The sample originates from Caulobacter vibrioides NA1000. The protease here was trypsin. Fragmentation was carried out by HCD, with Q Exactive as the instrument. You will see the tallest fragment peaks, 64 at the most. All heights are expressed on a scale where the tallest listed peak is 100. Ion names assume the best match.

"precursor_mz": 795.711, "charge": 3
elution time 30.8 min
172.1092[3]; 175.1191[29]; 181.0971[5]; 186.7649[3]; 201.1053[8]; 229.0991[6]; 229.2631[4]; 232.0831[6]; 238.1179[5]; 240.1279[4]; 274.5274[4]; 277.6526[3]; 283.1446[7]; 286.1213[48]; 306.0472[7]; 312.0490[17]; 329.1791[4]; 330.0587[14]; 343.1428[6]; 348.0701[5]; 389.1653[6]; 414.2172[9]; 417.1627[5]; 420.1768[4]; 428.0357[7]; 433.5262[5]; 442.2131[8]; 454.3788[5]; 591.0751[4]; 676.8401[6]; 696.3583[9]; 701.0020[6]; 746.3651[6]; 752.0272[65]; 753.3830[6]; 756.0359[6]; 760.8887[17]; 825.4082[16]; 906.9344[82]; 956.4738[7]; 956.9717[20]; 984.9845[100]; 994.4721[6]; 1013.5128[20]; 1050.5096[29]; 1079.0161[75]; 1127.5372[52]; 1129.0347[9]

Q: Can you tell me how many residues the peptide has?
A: 20 residues long.

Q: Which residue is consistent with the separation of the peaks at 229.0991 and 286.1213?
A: A gap of 57.0222 fits glycine (G), residue mass 57.0215.

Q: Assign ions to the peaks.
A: 175.1191 [y1 +R], 994.4721 [y8], 696.3583 [y11(2+) +QIR], 760.8887 [y12(2+) +E], 825.4082 [y13(2+) +E], 906.9344 [y14(2+) +Y], 956.4738 [y15(2+) +V], 984.9845 [y16(2+) +G], 1050.5096 [y17(2+) +M], 1079.0161 [y18(2+) +G], 1127.5372 [y19(2+) +P], 752.0272 [y19(3+)], 229.0991 [b2 +MP], 286.1213 [b3 +G], 417.1627 [b4 +M], 201.1053 [a2], 389.1653 [a4], 343.1428 [internal PGMG], 442.2131 [internal PGMGV]

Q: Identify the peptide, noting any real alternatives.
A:
  MPGMGVYEEQIRQNMALFDR 99%